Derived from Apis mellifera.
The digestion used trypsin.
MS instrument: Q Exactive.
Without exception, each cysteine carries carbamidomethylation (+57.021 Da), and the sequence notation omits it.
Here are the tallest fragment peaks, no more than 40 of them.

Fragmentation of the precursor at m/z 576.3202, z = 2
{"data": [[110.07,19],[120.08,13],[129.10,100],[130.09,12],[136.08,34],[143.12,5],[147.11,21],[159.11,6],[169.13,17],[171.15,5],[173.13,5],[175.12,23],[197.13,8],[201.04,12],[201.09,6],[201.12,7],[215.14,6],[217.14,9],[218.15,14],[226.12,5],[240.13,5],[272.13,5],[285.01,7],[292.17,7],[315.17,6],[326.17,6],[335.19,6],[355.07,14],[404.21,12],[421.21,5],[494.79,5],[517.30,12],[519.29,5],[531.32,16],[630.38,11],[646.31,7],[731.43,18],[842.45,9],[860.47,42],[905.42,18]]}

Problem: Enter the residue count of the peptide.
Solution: Peptide length = 10 residues.

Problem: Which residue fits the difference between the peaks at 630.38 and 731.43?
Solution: That is a gap of 101.05, so it matches threonine (T) (residue mass 101.05).

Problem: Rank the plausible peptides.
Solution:
- YKETLLGEAK - confident

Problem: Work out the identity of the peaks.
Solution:
- 147.11: y1
- 218.15: y2
- 404.21: y4
- 517.30: y5
- 630.38: y6
- 731.43: y7
- 860.47: y8
- 494.79: y9^2
- 292.17: b2
- 421.21: b3
- 129.10: y1-H2O
- 130.09: y1-NH3
- 201.12: y2-NH3
- 842.45: y8-H2O
- 136.08: imm(Y)

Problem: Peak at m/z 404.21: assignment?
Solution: m/z 404.21 is y4: the last 4 residues (GEAK), charge 1+.

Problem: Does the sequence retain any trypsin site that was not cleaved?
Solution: Missed after K2; count 1.